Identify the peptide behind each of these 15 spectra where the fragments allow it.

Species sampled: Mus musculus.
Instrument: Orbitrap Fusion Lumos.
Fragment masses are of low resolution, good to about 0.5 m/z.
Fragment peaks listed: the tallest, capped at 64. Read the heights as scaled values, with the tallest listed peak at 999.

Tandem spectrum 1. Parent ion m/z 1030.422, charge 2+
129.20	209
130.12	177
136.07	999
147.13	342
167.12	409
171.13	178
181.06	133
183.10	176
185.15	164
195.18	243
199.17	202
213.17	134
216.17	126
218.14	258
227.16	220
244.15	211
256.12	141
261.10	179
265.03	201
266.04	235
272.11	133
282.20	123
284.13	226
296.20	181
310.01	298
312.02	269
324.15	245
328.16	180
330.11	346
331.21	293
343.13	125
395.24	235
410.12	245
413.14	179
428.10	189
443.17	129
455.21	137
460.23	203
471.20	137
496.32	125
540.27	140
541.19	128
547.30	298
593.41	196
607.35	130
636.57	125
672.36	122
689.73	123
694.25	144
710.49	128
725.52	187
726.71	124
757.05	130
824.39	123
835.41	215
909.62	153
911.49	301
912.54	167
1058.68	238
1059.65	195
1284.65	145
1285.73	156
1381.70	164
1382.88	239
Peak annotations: none made
Proposed peptides: not identified

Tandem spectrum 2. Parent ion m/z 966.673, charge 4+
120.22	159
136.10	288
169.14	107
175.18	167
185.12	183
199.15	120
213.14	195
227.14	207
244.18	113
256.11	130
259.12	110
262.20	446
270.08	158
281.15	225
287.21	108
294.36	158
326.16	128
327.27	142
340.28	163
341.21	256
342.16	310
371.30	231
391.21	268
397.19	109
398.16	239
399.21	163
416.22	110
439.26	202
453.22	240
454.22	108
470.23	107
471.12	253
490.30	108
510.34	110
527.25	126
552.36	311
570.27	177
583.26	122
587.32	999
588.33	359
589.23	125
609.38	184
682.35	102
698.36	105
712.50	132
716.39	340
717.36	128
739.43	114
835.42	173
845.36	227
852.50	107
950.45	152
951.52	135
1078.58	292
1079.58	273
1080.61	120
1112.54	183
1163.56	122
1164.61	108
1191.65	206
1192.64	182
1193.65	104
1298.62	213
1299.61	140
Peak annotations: none made
Proposed peptides: unassigned

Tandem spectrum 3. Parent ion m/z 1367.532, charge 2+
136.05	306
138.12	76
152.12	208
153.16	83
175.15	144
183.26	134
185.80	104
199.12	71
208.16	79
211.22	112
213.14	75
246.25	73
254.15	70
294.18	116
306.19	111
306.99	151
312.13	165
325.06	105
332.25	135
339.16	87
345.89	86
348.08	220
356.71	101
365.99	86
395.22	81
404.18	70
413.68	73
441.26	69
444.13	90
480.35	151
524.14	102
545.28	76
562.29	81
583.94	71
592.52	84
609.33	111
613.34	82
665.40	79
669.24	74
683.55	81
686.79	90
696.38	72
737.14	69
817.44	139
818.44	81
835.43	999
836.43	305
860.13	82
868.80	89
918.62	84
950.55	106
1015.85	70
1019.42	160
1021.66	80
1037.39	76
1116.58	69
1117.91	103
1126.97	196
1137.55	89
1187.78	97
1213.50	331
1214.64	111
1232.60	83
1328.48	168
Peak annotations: none made
Proposed peptides: not identified

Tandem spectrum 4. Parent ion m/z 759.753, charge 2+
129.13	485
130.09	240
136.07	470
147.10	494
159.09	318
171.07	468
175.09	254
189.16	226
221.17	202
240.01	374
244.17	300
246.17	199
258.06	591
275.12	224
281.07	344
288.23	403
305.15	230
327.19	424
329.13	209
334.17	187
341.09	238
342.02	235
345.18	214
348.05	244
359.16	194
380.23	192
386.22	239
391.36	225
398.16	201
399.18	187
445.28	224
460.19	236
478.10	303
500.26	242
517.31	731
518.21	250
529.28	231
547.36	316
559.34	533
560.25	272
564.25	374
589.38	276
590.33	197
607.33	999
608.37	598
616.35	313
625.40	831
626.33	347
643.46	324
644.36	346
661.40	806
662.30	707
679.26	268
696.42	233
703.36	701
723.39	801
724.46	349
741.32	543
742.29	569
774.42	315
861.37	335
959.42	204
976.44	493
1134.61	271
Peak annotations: none made
Proposed peptides: no reliable match

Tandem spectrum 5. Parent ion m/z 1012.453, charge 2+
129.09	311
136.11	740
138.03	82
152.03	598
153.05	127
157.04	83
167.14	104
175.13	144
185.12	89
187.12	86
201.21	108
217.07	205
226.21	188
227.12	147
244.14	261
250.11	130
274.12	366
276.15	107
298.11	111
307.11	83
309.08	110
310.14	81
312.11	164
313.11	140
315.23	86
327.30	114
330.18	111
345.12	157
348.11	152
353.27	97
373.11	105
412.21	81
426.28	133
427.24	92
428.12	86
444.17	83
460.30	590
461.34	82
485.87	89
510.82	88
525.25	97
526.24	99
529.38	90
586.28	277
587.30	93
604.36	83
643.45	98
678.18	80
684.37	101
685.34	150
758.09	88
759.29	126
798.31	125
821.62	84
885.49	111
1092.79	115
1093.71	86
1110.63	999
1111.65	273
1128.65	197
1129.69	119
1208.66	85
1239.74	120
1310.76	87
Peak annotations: 157.04: y1-H2O, 175.13: y1, 217.07: b2, 274.12: b3, 276.15: y2, 345.12: a4 or y3-H2O, 373.11: b4, 460.30: y4, 461.34: y4 isotope, 529.38: y5-H3PO4, 586.28: y6-H3PO4, 587.30: y6-H3PO4 isotope, 684.37: y6, 685.34: y7-H3PO4, 798.31: b8-H2O, 885.49: y9-H3PO4, 1110.63: y11-H3PO4, 1128.65: b11, 1129.69: b11 isotope, 1208.66: y11, 1239.74: y12-H3PO4, 1310.76: y13-H3PO4
Proposed peptides: {"SEGVQDAEPQSLVGS[+79.9663]PSTR": "firm"}
Molecular formula: C79H131N24O36P | From protein: Rho guanine nucleotide exchange factor 12 (Arhgef12, Q8R4H2)

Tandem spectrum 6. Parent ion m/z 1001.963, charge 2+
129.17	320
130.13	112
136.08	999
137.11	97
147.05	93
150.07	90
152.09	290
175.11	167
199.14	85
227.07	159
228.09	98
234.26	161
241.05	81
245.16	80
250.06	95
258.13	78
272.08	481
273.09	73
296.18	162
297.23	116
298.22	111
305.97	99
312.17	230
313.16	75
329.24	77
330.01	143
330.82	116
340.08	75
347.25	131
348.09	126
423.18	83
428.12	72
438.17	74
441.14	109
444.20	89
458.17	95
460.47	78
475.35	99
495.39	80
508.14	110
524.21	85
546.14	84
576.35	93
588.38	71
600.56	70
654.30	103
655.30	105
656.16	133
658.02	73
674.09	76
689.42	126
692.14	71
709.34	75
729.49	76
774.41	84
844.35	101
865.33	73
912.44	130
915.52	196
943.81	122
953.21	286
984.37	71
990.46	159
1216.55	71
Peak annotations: 129.17: y1-H2O, 147.05: y1, 234.26: y2, 329.24: y3-H2O, 347.25: y3, 458.17: y4-NH3, 475.35: y4, 576.35: y5, 656.16: b6, 689.42: y6, 774.41: b8-H3PO4, 844.35: a8, 915.52: y8, 953.21: precursor-H3PO4++, 990.46: b10-H3PO4, 1216.55: b12-H3PO4
Proposed peptides: {"KVS[+79.9663]SSSSESEPELTQLSK": "speculative", "KVSS[+79.9663]SSSESEPELTQLSK": "speculative", "KVSSSS[+79.9663]SESEPELTQLSK": "speculative", "KVSSS[+79.9663]SSESEPELTQLSK": "speculative"}
These differ only in where the modification sits.

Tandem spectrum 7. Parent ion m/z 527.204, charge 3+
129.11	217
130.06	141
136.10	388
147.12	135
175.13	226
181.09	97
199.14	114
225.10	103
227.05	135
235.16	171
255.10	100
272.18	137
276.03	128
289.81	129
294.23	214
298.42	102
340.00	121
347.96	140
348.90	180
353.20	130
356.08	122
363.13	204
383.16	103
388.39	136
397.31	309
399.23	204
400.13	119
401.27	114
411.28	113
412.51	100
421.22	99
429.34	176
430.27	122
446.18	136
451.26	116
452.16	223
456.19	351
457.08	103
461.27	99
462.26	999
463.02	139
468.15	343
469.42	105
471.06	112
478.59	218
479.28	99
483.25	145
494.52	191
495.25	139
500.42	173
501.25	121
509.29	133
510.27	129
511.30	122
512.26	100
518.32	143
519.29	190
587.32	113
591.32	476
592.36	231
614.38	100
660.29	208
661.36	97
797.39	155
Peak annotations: 129.11: a1, 175.13: y1, 294.23: b2, 353.20: a3, 446.18: b7-H3PO4++, 518.32: b4, 587.32: b5-H3PO4, 591.32: y5, 592.36: y5 isotope, 797.39: y7-H3PO4
Proposed peptides: {"RHSHS[+79.9663]HS[+79.9663]PMSTR": "tentative", "RHS[+79.9663]HSHS[+79.9663]PMSTR": "tentative"}
These differ only in where the modification sits.
From protein: Transformer-2 protein homolog beta (Tra2b, P62996)

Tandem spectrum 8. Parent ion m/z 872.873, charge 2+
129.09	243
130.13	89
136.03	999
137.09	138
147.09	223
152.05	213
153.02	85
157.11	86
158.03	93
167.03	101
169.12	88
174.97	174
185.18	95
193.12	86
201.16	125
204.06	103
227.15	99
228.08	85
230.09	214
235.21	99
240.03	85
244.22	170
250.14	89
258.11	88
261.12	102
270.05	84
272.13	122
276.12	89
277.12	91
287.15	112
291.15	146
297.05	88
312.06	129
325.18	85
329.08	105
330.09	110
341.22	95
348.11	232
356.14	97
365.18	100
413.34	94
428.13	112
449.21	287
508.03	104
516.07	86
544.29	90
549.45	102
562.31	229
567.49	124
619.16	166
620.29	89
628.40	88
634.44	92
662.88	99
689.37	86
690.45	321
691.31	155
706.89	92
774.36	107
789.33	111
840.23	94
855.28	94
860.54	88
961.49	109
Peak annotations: 129.09: y1-H2O, 147.09: y1, 204.06: y2, 230.09: b2, 270.05: b3-NH3, 287.15: b3, 291.15: y3, 356.14: b4-H2O, 449.21: y5, 544.29: y6-H2O, 562.31: y6, 690.45: y8, 691.31: y8 isotope, 789.33: y9, 860.54: y10, 961.49: y11
Proposed peptides: {"NDGSQS[+79.9663]DTAVGALGTSGK": "tentative", "NDGS[+79.9663]QSDTAVGALGTSGK": "tentative"}
These differ only in where the modification sits.
From protein: Regulating synaptic membrane exocytosis protein 2 (Rims2, Q9EQZ7)

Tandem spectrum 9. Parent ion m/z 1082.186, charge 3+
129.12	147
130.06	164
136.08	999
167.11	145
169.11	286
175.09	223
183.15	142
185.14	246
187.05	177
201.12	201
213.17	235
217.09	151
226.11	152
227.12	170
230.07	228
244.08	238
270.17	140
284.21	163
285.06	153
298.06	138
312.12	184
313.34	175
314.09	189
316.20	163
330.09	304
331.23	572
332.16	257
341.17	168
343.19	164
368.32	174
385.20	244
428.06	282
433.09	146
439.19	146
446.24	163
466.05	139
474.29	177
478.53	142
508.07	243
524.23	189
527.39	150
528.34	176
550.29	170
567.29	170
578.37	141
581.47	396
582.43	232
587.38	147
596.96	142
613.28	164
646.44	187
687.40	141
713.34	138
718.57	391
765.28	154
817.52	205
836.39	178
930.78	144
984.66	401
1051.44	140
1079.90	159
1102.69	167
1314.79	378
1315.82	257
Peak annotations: none made
Proposed peptides: no peptide assigned

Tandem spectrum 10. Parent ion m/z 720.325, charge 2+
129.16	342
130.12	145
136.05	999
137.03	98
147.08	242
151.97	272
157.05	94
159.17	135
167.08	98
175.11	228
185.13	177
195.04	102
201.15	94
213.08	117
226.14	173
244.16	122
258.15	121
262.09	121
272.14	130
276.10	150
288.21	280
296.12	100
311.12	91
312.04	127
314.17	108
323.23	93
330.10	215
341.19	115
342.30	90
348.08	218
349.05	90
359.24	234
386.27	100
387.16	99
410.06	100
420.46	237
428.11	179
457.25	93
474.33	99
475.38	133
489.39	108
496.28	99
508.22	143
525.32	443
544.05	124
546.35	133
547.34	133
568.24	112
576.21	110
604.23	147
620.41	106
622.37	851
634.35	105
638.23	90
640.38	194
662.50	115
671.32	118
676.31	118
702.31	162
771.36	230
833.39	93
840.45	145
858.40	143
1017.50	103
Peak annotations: none made
Proposed peptides: no peptide assigned

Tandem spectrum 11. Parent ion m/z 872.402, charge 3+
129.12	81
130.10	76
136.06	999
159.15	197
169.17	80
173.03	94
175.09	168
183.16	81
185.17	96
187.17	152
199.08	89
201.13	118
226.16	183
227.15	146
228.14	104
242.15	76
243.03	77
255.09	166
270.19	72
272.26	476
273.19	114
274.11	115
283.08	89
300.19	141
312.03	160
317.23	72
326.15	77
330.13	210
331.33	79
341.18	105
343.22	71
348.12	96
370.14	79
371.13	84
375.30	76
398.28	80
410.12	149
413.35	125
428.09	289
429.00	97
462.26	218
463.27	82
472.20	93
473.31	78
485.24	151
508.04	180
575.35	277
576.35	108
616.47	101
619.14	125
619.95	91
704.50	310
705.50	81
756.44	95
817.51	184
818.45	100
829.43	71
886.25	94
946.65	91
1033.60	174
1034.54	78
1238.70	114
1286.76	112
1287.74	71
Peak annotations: none made
Proposed peptides: no peptide assigned

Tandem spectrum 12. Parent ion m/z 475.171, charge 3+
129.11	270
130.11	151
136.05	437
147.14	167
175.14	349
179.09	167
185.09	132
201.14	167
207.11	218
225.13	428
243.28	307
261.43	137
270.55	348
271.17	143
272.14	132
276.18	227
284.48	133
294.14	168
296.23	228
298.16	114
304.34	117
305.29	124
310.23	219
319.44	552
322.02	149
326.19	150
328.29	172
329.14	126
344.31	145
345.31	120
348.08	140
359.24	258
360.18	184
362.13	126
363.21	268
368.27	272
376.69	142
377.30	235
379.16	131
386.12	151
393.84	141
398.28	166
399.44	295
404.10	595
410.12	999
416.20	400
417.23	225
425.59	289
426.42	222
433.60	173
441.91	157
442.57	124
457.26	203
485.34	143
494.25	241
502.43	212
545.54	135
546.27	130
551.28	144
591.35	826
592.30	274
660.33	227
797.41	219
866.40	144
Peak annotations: 175.14: y1, 207.11: b2-H2O, 225.13: b2, 276.18: y2, 296.23: y5++, 362.13: b3, 363.21: y3, 368.27: b6-H3PO4++, 442.57: precursor-H3PO4+++, 494.25: y4, 551.28: y9-H3PO4++, 591.35: y5, 592.30: y5 isotope, 660.33: y6-H3PO4, 797.41: y7-H3PO4
Proposed peptides: {"HSHS[+79.9663]HS[+79.9663]PMSTR": "good", "HS[+79.9663]HSHS[+79.9663]PMSTR": "speculative"}
These differ only in where the modification sits.
Molecular formula: C50H80N20O23P2S | From protein: Transformer-2 protein homolog beta (Tra2b, P62996)

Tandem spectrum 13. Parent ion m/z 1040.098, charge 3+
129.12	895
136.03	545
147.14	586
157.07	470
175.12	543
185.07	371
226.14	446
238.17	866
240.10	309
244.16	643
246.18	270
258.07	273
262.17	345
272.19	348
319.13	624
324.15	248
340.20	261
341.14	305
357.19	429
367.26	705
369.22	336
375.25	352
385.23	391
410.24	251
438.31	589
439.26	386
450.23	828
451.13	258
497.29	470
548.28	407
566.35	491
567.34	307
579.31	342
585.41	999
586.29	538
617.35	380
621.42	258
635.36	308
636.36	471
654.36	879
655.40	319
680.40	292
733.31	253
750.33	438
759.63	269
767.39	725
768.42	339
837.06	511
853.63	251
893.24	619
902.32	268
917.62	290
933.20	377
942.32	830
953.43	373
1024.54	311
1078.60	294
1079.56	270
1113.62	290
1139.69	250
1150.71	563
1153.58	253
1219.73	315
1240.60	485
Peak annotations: 129.12: y1-H2O, 147.14: y1, 157.07: b2-H2O, 175.12: b2, 244.16: b3-H3PO4, 262.17: y2, 319.13: y3, 324.15: b3-H2O, 450.23: y4, 451.13: y4 isotope, 579.31: y5, 680.40: y6, 759.63: y15-H2O++, 767.39: y7, 837.06: y16++, 953.43: y9, 1024.54: y10, 1078.60: y21++, 1153.58: y11, 1240.60: y12
Proposed peptides: {"SSS[+79.9663]STTASSSPSTVVHSAHSEAADSTEMGDK": "speculative", "SSSSTTASSS[+79.9663]PSTVVHSAHSEAADSTEMGDK": "speculative", "S[+79.9663]SSSTTASSSPSTVVHSAHSEAADSTEMGDK": "speculative", "SS[+79.9663]SSTTASSSPSTVVHSAHSEAADSTEMGDK": "speculative"}
These differ only in where the modification sits.

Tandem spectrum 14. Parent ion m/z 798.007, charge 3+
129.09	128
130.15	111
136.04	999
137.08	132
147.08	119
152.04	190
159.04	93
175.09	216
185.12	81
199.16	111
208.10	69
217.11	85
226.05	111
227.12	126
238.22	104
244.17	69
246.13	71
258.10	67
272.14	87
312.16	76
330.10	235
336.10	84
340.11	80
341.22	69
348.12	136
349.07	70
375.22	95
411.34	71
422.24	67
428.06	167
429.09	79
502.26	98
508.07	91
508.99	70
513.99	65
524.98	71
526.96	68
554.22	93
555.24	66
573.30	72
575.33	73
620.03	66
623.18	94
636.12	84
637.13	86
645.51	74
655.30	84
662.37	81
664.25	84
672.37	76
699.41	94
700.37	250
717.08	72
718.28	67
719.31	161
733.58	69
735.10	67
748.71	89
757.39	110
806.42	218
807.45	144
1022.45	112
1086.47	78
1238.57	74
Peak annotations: none made
Proposed peptides: no confident match

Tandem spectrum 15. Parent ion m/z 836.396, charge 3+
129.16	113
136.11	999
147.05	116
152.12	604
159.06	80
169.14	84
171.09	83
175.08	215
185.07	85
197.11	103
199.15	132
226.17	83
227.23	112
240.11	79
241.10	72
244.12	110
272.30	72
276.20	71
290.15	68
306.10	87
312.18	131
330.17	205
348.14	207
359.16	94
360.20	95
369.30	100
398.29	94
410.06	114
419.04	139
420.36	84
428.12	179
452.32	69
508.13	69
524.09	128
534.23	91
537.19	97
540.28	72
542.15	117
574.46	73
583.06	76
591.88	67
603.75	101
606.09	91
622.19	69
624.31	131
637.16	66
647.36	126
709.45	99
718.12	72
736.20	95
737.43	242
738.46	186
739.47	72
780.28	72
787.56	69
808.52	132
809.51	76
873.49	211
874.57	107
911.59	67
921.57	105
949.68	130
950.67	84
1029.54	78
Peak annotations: 129.16: a1, 175.08: y1, 226.17: a2, 290.15: y2, 369.30: b7++, 419.04: y3 or b8++, 452.32: b4, 534.23: y4, 624.31: b6, 647.36: y5, 709.45: a7, 737.43: b7, 787.56: y14-H3PO4++, 873.49: y7, 874.57: y7 isotope, 949.68: b9, 950.67: b9 isotope, 1029.54: y9-H3PO4
Proposed peptides: {"RPTPATLVLTSDQSS[+79.9663]PEIDEDR": "fair", "RPTPATLVLTSDQS[+79.9663]SPEIDEDR": "speculative", "RPTPATLVLTS[+79.9663]DQSSPEIDEDR": "speculative", "RPTPATLVLT[+79.9663]SDQSSPEIDEDR": "speculative"}
These differ only in where the modification sits.
From protein: Protein phosphatase 1 regulatory subunit 1A (Ppp1r1a, Q9ERT9)